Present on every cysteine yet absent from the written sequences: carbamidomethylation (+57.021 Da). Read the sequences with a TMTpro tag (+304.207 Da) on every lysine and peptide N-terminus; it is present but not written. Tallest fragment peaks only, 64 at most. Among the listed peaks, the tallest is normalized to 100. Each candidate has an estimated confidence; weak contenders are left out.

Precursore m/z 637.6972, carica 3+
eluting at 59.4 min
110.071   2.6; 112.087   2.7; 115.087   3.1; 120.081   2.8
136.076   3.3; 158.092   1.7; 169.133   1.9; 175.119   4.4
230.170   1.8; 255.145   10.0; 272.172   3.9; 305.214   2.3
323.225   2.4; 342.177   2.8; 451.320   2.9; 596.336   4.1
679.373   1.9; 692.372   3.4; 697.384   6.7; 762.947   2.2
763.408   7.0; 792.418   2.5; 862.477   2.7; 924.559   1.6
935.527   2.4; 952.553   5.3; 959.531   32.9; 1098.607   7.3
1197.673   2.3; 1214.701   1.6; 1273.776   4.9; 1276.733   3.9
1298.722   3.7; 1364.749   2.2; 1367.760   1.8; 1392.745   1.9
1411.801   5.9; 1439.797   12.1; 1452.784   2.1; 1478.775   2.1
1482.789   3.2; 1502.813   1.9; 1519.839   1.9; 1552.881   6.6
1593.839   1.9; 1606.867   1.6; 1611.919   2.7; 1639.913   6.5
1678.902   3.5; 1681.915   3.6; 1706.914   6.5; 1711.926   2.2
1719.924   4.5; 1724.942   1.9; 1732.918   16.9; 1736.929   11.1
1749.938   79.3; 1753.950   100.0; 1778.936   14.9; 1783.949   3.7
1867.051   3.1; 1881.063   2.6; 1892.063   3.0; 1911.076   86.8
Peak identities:
- y1 +R, 175.119
- y2 +P, 272.172
- y6, 692.372
- y7 +A, 763.408
- y8 +V, 862.477
- y9 +P, 959.531
- y11 +VR, 1214.701
- y14 +GFT, 1519.839
- b3 +SGF, 596.336
- b4 +T, 697.384
- b6 +VR, 952.553
- b10, 1276.733
- b11 +Y, 1439.797
- b12 +L, 1552.881
- b13 +S, 1639.913
- y1-NH3, 158.092
- y2-NH3, 255.145
- y3-NH3, 342.177
- y10-NH3, 1098.607
- y11-NH3, 1197.673
- y12-NH3, 1298.722
- y14-NH3, 1502.813
- b4-H2O, 679.373
- b6-NH3, 935.527
- b14-NH3, 1719.924
- a6, 924.559
- a11, 1411.801
- a13, 1611.919
- prec, 1911.076
- imm R-NH3, 112.087
- imm F, 120.081
- imm Y, 136.076
- intact tag, 305.214
Proposed sequence: SGFTVRPVAGYLSPR
Estimated confidence: 99%
Molecular formula: C81[13C]7H140N22[15N]2O23
Error: -0.1 ppm
Bond coverage: 12 of 14
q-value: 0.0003
Protein: Tryptophan 5-hydroxylase 2 (Tph2, Q8CGU9)
Taxon: Rattus norvegicus
Order not fixed by the main ion series: G2-F3, V5-R6

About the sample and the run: Organism: Rattus norvegicus. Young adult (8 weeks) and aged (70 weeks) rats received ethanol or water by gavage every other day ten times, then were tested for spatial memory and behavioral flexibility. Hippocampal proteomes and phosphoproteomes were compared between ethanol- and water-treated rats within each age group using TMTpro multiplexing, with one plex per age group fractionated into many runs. Protease: trypsin. Which instrument? Q Exactive HF.